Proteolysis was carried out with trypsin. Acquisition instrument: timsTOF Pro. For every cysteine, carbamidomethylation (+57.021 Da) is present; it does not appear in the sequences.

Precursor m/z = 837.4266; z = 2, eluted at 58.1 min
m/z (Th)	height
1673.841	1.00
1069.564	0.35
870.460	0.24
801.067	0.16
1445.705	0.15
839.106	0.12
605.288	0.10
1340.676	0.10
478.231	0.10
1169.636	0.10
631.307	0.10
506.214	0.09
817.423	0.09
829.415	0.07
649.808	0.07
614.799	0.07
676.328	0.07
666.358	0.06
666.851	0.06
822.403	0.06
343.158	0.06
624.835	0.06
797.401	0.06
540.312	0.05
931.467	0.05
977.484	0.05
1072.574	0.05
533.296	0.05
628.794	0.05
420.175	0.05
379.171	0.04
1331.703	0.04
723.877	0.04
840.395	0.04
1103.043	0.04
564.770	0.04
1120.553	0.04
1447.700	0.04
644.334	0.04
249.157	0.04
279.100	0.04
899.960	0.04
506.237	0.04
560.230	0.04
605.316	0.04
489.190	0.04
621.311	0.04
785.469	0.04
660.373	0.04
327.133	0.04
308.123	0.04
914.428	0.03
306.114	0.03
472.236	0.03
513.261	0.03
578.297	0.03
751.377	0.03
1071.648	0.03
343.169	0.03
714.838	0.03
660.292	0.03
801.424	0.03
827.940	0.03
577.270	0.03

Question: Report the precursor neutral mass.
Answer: 1672.839 Da, found by subtracting 1.00728 from the m/z and multiplying the difference by 2.

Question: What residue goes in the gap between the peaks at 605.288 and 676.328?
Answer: gap=71.040; residue=alanine (A); residue mass=71.037

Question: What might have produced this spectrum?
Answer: NIDYVAQSIHDAVTK, near certain, 99%

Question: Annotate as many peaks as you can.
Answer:
ion	m/z
y5	533.296
y8	870.460
y10	1069.564
y12	1331.703
y12 2+	666.358
y13 2+	723.877
b3	343.158
b5	605.288
b6	676.328
b11 2+	628.794
b4-NH3	489.190
parent	1673.841